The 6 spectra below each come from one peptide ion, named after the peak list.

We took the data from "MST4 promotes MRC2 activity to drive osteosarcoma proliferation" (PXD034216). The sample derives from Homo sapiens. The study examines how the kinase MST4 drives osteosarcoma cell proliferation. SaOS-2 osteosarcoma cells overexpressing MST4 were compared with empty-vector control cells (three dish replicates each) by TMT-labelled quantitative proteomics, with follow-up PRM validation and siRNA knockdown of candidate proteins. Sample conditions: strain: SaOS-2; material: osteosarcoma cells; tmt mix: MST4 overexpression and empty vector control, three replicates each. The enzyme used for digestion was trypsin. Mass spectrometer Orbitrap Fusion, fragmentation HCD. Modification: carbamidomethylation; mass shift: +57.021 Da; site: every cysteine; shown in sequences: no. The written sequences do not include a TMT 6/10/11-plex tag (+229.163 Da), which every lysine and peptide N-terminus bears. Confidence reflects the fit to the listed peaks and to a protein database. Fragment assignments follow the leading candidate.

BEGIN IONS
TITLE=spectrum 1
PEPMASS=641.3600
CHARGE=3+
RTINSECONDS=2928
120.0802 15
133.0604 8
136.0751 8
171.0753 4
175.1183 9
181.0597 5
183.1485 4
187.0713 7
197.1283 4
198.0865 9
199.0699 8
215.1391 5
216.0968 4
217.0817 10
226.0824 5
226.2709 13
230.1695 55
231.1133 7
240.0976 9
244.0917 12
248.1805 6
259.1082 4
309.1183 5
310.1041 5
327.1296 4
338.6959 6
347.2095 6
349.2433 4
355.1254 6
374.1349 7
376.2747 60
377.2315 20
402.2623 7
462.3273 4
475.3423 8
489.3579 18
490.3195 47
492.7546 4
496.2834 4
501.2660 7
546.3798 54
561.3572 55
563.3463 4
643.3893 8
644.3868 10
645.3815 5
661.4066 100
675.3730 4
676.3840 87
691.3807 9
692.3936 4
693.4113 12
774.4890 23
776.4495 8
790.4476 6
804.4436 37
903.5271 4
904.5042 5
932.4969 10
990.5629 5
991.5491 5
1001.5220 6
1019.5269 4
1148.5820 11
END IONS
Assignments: 661.41 y4+ | 676.38 b4+ | 376.27 y1+ | 230.17 whole tag | 561.36 b3+ | 546.38 y3+ | 490.32 b2+ | 804.44 b5+ | 774.49 y5+ | 489.36 y2+ | 120.08 immonium F | 244.09 int(DQ) | 1148.58 b8+ | 932.50 b6+ | 217.08 int(SE) | 198.09 int(QS-H2O) | 199.07 int(SE-H2O) | 776.45 a5+ | 643.39 y4-H2O+ | 187.07 int(AD) | 1001.52 b7-H2O+ | 990.56 y7+ | 904.50 a6+ | 349.24 a1+ | 462.33 a2+ | 216.10 int(QS) | 903.53 y6+ | 1019.53 b7+
Leading candidate: FLADQQSEIDGLK
Conf.: 0.99
Precursor mass error: +1.0 ppm
Share of listed intensity explained: 74%
Bonds covered: 11 of 12
Neutral mass: 1921.058 Da
Stretches of unproven order: F1-L2

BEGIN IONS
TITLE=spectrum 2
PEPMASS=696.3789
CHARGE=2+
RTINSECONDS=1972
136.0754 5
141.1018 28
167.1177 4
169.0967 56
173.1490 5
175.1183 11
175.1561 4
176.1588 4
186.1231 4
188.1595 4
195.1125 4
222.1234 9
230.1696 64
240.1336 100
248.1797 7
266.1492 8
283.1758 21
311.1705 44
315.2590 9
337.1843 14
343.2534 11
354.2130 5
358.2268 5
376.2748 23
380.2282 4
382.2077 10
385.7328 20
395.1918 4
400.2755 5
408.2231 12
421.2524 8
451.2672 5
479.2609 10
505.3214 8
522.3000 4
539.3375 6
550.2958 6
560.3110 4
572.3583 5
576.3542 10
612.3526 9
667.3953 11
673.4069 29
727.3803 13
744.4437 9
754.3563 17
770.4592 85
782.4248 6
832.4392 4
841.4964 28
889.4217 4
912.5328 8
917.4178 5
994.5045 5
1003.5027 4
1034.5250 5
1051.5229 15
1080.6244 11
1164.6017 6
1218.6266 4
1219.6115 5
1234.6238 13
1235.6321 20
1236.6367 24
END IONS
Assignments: 230.17 whole tag | 175.12 y1+ | 358.23 b1+ | 572.36 b3+ | 1034.53 y9+ | 1003.50 b7+ | 560.31 y5+ | 832.44 b5+
Leading candidate: QTLMENGITR
Conf.: 0.90
Precursor mass error: -0.6 ppm
Share of listed intensity explained: 11%
Bonds covered: 5 of 9
Neutral mass: 1390.743 Da
Stretches of unproven order: T2-L3, M4-E5, N6-G7, I8-T9

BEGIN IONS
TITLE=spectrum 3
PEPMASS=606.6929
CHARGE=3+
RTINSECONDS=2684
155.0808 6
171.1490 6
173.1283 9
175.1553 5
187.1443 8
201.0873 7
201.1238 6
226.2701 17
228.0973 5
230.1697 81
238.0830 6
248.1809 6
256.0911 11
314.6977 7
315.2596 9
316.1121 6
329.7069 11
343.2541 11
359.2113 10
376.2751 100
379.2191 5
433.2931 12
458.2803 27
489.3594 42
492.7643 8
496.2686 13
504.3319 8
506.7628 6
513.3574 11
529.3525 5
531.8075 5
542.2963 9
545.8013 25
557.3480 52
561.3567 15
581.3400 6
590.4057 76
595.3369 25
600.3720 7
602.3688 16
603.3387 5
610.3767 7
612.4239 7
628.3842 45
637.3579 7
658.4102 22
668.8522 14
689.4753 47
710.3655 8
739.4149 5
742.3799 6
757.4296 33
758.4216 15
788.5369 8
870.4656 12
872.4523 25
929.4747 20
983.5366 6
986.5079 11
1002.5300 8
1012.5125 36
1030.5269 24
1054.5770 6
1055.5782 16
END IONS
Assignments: 376.28 y1+ | 230.17 whole tag | 590.41 y3+ | 557.35 b3+ | 689.48 y4+ | 628.38 b4+ | 489.36 y2+ | 1012.51 b8-H2O+ | 757.43 b5+ | 458.28 b2+ | 872.45 b6+ | 1030.53 b8+ | 929.47 b7+ | 359.21 b1+ | 173.13 int(TV-CO) | 1002.53 a8+ | 788.54 y5+ | 201.09 int(AE) | 610.38 b4-H2O+ | 201.12 int(TV) | 316.11 int(AED) | 529.35 a3+ | 739.41 b5-H2O+
Leading candidate: EVVAEDGTVVTIK
Conf.: 0.99
Precursor mass error: +0.9 ppm
Share of listed intensity explained: 62%
Bonds covered: 12 of 12
Neutral mass: 1817.057 Da
Stretches of unproven order: none

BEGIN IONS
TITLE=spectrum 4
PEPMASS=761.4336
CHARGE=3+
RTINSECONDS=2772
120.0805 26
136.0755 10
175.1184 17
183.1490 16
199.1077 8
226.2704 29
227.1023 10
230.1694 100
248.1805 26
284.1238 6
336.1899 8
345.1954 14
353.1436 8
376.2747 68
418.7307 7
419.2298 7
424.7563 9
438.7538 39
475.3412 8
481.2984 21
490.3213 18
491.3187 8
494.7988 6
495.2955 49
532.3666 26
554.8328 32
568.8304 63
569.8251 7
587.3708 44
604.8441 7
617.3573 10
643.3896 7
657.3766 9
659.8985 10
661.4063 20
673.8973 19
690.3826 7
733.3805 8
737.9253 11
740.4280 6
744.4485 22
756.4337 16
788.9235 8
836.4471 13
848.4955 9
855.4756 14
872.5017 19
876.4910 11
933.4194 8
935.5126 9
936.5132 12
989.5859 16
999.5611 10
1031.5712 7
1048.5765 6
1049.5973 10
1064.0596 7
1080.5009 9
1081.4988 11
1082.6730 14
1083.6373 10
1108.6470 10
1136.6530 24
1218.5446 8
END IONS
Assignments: 230.17 whole tag | 376.27 y1+ | 568.83 b5++ | 495.30 b4++ | 438.75 b3++ | 120.08 immonium F | 532.37 y3+ | 1136.65 b5+ | 744.45 y5-CH4SO+ | 661.41 y4+ | 872.50 y6-CH4SO+ | 673.90 b7++ | 989.59 b4+ | 876.49 b3+ | 737.93 b8++ | 617.36 b6++ | 1049.60 y7+ | 848.50 a3+ | 475.34 y2+ | 643.39 y4-H2O+ | 1031.57 y7-H2O+
Leading candidate: CKELFPIQM[+15.9949]EGVK
Conf.: 0.99
Precursor mass error: +0.3 ppm
Share of listed intensity explained: 52%
Bonds covered: 10 of 12
Neutral mass: 2281.279 Da
Stretches of unproven order: C1-E3

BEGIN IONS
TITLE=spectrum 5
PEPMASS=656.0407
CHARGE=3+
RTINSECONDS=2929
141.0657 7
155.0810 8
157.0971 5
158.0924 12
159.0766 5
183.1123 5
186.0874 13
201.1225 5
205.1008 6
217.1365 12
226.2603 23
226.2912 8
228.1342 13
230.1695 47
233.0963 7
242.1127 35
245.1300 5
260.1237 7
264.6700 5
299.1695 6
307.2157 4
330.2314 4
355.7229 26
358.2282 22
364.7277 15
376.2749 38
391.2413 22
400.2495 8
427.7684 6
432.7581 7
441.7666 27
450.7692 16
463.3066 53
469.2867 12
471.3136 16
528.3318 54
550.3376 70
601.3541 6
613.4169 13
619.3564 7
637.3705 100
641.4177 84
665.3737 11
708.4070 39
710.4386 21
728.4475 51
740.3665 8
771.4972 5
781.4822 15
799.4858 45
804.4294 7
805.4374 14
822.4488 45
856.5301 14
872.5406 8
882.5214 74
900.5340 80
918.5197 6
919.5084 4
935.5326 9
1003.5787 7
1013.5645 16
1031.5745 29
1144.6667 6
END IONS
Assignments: 637.37 y4+ | 641.42 b4+ | 900.53 b7+ | 882.52 b7-H2O+ | 550.34 y3+ | 528.33 b3+ | 463.31 y2+ | 728.45 b5+ | 230.17 whole tag | 799.49 b6+ | 822.45 y6+ | 708.41 y5+ | 376.27 y1+ | 242.11 int(SAT-H2O) | 1031.57 b8+ | 358.23 b1+ | 710.44 b5-H2O+ | 471.31 b2+ | 1013.56 b8-H2O+ | 781.48 b6-H2O+ | 228.13 int(LN) | 186.09 int(NA) | 158.09 int(NA-CO) | 217.14 int(ML-CO) | 935.53 y7+ | 872.54 a7+ | 260.12 int(SAT) | 1003.58 a8+ | 141.07 int(SA-H2O) | 619.36 y4-H2O+ | 233.10 int(TM) | 1144.67 b9+ | 205.10 int(TM-CO) | 299.17 int(LNA) | 183.11 int(IS-H2O) | 159.08 int(SA) | 245.13 int(ML) | 201.12 int(IS) | 330.23 a1+
Leading candidate: QLGISATMLNASSSK
Conf.: 0.99
Precursor mass error: +1.6 ppm
Share of listed intensity explained: 79%
Bonds covered: 14 of 14
Neutral mass: 1965.100 Da
Stretches of unproven order: none

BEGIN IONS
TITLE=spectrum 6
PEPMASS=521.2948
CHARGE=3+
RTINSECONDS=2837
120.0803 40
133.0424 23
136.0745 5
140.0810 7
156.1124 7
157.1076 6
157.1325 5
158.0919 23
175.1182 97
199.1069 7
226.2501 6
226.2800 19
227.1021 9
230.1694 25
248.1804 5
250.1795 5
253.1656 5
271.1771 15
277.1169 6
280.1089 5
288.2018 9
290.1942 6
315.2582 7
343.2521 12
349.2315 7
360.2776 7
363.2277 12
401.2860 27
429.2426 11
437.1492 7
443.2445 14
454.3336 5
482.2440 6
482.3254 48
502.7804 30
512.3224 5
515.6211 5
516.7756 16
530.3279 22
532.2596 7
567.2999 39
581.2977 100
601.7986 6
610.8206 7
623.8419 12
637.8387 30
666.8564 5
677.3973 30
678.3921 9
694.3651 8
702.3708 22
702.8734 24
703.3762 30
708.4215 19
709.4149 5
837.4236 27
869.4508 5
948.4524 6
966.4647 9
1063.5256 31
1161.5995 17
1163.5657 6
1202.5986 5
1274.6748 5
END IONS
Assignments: 581.30 b7++ | 175.12 y1+ | 482.33 b2-NH3+ | 120.08 immonium F | 1063.53 y8+ | 637.84 b8++ | 677.40 y5+ | 837.42 y6+ | 401.29 y3+ | 230.17 whole tag | 133.04 immonium C(cam) | 158.09 y1-NH3+ | 530.33 y4+ | 708.42 b4-NH3+ | 1161.60 b7+ | 516.78 b6++ | 271.18 y2-NH3+ | 443.24 b5++ | 343.25 b1+ | 363.23 b4++ | 288.20 y2+ | 227.10 int(PE) | 966.46 y7+ | 199.11 int(PE-CO) | 315.26 a1+ | 437.15 int(ECF) | 532.26 y8++ | 290.19 b3-NH3++ | 157.11 y1-H2O+ | 601.80 y9-NH3++ | 277.12 int(FE) | 948.45 y7-H2O+ | 512.32 y4-H2O+ | 515.62 p-NH3+++ | 250.18 b2++ | 1274.67 b8+ | 1202.60 y9-NH3+
Leading candidate: IRPECFELLR
Conf.: 0.99
Precursor mass error: -1.5 ppm
Share of listed intensity explained: 71%
Bonds covered: 9 of 9
Neutral mass: 1560.863 Da
Stretches of unproven order: none